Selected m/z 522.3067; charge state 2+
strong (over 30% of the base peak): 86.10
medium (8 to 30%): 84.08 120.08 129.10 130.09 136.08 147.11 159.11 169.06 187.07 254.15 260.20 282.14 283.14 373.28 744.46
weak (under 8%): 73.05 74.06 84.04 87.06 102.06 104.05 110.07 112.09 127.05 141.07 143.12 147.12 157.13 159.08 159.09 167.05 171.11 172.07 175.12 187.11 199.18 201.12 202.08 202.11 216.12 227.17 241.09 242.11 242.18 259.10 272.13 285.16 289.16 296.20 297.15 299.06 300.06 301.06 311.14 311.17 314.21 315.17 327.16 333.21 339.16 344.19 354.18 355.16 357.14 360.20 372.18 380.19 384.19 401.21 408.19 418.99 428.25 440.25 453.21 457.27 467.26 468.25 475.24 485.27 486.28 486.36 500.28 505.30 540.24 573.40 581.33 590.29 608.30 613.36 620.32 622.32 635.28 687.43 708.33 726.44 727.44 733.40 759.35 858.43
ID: EGIGNSILIK, probability 99%
Modified residues: none | Formula: C46H82N12O15 | Theoretical neutral mass: 1042.6023 Da | Mass error: -3.3 ppm | Backbone bonds with an ion: 8 of 9 | Species: Nitrospira moscoviensis | Measured neutral mass: 1042.599 Da
Matched peaks: 147.11 y1, 260.20 y2, 373.28 y3, 486.36 y4, 573.40 y5, 687.43 y6, 744.46 y7, 187.07 b2, 129.10 y1-H2O, 130.09 y1-NH3, 242.18 y2-H2O, 726.44 y7-H2O, 727.44 y7-NH3, 169.06 b2-H2O, 282.14 b3-H2O, 339.16 b4-H2O, 453.21 b5-H2O, 540.24 b6-H2O, 102.06 a1, 159.08 a2, 143.12 int(GI-CO), 171.11 int(GI), 172.07 int(GN), 199.18 int(IL-CO), 201.12 int(SI), 202.08 int(NS), 227.17 int(IL), 241.09 int(GNS-H2O), 259.10 int(GNS), 285.16 int(IGN), 296.20 int(SIL-H2O), 297.15 int(NSI-H2O), 314.21 int(SIL), 315.17 int(NSI), 372.18 int(IGNS), 428.25 int(NSIL), 84.04 imm. E-H2O, 84.08 imm. K-NH3, 86.10 imm. L/I, 87.06 imm. N

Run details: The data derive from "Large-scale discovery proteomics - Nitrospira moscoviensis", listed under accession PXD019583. This sample is of Nitrospira moscoviensis origin. Protease: trypsin. The mass spectrometer used for acquisition was Q Exactive.